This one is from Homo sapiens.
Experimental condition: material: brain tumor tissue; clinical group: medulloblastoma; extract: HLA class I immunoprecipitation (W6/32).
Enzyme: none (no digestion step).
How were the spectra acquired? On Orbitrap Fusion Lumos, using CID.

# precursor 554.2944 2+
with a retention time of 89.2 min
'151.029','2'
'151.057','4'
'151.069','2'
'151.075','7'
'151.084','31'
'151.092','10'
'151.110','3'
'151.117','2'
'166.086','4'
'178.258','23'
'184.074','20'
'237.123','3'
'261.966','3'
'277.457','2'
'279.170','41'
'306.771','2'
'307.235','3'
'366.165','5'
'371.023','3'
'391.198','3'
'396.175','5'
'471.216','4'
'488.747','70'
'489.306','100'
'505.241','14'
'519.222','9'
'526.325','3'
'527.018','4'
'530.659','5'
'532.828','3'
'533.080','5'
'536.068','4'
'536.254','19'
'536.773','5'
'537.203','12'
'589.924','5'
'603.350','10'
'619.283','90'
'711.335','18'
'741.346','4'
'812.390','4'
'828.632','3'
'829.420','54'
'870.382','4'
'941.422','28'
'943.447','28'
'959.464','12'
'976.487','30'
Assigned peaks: 279.170 (y2), 391.198 (b3), 489.306 (y4), 505.241 (b4), 603.350 (y5), 619.283 (b5), 812.390 (b7-NH3), 829.420 (b7), 959.464 (b8-NH3), 976.487 (b8)
Putative peptide: NYLNNPLFL [very high]
PTMs: none
Molecular formula: C53H78N12O14
Calculated mass: 1106.5760 Da
Mass error: -1.6 ppm
Share of listed intensity explained: 49%
Bonds covered: 5 of 8
Protein match: PHD finger protein 21B (PHF21B, Q96EK2)
Species: Homo sapiens
Precursor neutral mass: 1106.574 Da
Order taken from the database: N1-L3, P6-L7